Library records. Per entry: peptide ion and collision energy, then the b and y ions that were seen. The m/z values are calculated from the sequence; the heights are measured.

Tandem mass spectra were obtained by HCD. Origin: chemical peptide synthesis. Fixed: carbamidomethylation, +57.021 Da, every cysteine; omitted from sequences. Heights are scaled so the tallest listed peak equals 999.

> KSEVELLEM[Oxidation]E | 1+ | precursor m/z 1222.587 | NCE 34
148.060	30	y1
216.134	80	b2
295.096	260	y2
345.177	160	b3
424.138	100	y3
444.245	240	b4
537.222	80	y4
573.288	559	b5
650.307	90	y5
686.372	999	b6
779.349	40	y6
799.456	879	b7
928.499	519	b8
1075.534	80	b9

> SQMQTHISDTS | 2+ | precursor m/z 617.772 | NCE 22
104.052	10	imm(M)
106.050	60	y1
207.098	300	y2
216.098	979	b2
322.124	60	y3
347.138	150	b3
409.157	70	y4
457.213	30	b8^2
475.197	80	b4
510.227	90	y9^2
514.727	210	b9^2
522.241	60	y5
565.251	819	b10^2
574.256	60	y10^2
576.245	40	b5
659.299	90	y6
713.304	60	b6
760.347	230	y7
826.388	230	b7
888.406	280	y8
913.420	220	b8
1019.446	999	y9
1028.447	370	b9
1129.494	60	b10

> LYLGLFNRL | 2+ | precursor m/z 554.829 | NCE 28
277.155	599	b2
288.203	10	y2
331.703	20	y5^2
390.239	50	b3
402.246	70	y3
416.756	80	y7^2
447.260	50	b4
498.287	20	y8^2
549.314	300	y4
560.344	10	b5
662.398	140	y5
719.420	919	y6
832.504	999	y7
995.567	120	y8

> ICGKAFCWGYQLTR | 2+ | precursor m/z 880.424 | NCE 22
274.122	666	b2
459.238	333	b4
530.276	666	b5
677.344	333	b6
737.394	333	y6
743.867	999	y12^2
823.882	666	y13^2
923.473	333	y7
1083.504	666	y8
1230.572	666	y9
1301.609	999	y10

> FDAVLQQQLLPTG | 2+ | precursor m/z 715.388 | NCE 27
177.087	50	y2
263.103	30	b2
274.140	999	y3
334.140	100	b3
387.224	60	y4
433.208	50	b4
546.292	40	b5
628.366	20	y6
674.351	30	b6
802.409	40	b7
884.484	10	y8
930.468	60	b8
1043.552	140	b9
1156.636	90	b10

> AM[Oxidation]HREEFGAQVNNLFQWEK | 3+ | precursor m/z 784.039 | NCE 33
147.113	440	y1
276.155	110	y2
385.666	300	b6^2
459.200	220	b7^2
462.235	659	y3
487.711	979	b8^2
512.240	70	b4
523.230	799	b9^2
587.259	999	b10^2
590.293	380	y4
636.793	200	b11^2
693.815	120	b12^2
737.362	689	y5
750.836	170	b13^2
770.325	290	b6
807.378	120	b14^2
850.446	270	y6
917.393	150	b7
964.489	440	y7
974.415	320	b8
1045.452	709	b9
1078.532	789	y8
1173.511	380	b10
1177.600	250	y9

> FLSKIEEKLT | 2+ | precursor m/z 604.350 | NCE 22
120.066	150	y1
233.150	150	y2
261.160	150	b2
348.192	50	b3
361.245	50	y3
474.274	150	y8^2
488.279	130	b8^2
490.287	60	y4
530.816	180	y9^2
544.821	999	b9^2
589.371	60	b5
619.330	60	y5
732.414	60	y6
847.456	120	b7
947.541	130	y8
975.551	250	b8

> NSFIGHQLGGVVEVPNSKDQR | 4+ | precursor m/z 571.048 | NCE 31
175.119	100	y1
202.082	230	b2
303.178	759	y2
315.170	10	y8^3
328.661	10	b6^2
349.151	180	b3
374.191	30	y6^2
391.207	40	y10^3
392.690	20	b7^2
418.204	60	y3
422.717	809	y7^2
443.237	10	y12^3
462.244	20	y13^3
472.251	320	y8^2
499.939	10	y14^3
506.254	30	b10^2
536.773	150	y9^2
546.299	50	y4
555.788	30	b11^2
586.307	250	y10^2
588.311	70	y16^3
605.322	20	b12^2
607.318	150	y17^3
633.331	110	y5
635.841	30	y11^2
645.013	110	y18^3
656.315	30	b6
664.352	70	y12^2
669.844	20	b13^2
692.863	200	y13^2
694.036	100	y19^3
723.047	50	y20^3
747.374	140	y6
749.405	120	y14^2
784.374	40	b7
813.434	70	y15^2
844.427	999	y7
897.458	40	b8
910.474	60	y17^2
943.496	110	y8
954.479	10	b9
1011.501	40	b10
1072.538	100	y9
1110.569	30	b11
1171.607	30	y10

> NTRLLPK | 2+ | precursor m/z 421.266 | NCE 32
147.113	130	y1
216.098	10	b2
243.145	30	b4^2
244.166	559	y2
299.687	10	b5^2
348.214	20	b6^2
357.250	10	y3
372.199	130	b3
485.283	340	b4
598.367	999	b5
626.435	30	y5
727.482	30	y6

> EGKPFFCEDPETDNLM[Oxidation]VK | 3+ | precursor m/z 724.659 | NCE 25
147.113	50	y1
246.181	40	y2
315.166	20	b3
393.217	50	y3
418.713	40	y7^2
433.697	20	b7^2
498.218	20	b8^2
506.301	30	y4
531.760	999	y9^2
555.732	60	b9^2
559.287	30	b5
589.274	100	y10^2
604.258	20	b10^2
620.344	90	y5
668.779	30	b11^2
706.356	80	b6
719.303	40	b12^2
733.811	40	y12^2
735.371	150	y6
836.418	350	y7
866.387	40	b7
929.405	40	y15^2
965.461	100	y8
995.429	60	b8
1062.514	370	y9
1110.456	340	b9
1177.541	60	y10
1306.583	30	y11
1336.551	10	b11

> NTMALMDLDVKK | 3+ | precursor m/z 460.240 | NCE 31
147.113	300	y1
187.642	130	y3^2
216.098	360	b2
245.155	40	y4^2
275.208	440	y2
301.697	270	y5^2
347.138	90	b3
359.211	100	y6^2
374.276	430	y3
418.175	150	b4
424.731	390	y7^2
481.273	370	y8^2
489.303	749	y4
516.792	450	y9^2
531.260	40	b5
582.312	150	y10^2
602.387	480	y5
717.414	999	y6
848.455	899	y7
961.539	300	y8
1032.576	210	y9